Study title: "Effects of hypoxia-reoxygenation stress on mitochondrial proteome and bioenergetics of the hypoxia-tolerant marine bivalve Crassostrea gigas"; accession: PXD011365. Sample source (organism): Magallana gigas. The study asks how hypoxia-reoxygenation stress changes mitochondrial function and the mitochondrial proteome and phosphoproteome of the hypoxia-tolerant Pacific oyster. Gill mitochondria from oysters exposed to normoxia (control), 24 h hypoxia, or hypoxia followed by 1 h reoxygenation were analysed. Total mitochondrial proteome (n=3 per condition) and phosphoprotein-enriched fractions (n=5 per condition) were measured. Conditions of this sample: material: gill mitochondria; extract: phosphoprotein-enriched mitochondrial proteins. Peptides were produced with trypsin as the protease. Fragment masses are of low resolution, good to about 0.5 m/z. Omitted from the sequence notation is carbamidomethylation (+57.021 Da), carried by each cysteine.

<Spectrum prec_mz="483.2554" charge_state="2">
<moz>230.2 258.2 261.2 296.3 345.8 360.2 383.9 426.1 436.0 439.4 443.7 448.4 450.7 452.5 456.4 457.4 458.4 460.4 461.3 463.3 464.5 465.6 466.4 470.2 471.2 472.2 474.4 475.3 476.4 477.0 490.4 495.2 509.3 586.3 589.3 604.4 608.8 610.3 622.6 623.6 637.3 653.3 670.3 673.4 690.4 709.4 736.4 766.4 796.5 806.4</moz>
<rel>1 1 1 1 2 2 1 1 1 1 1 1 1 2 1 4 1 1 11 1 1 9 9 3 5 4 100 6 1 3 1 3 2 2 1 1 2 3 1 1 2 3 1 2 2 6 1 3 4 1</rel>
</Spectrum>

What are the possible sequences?
QFTQSLNK (probable, 95%)

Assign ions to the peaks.
461.3 [y4] | 474.4 [precursor-H2O++] | 690.4 [y6]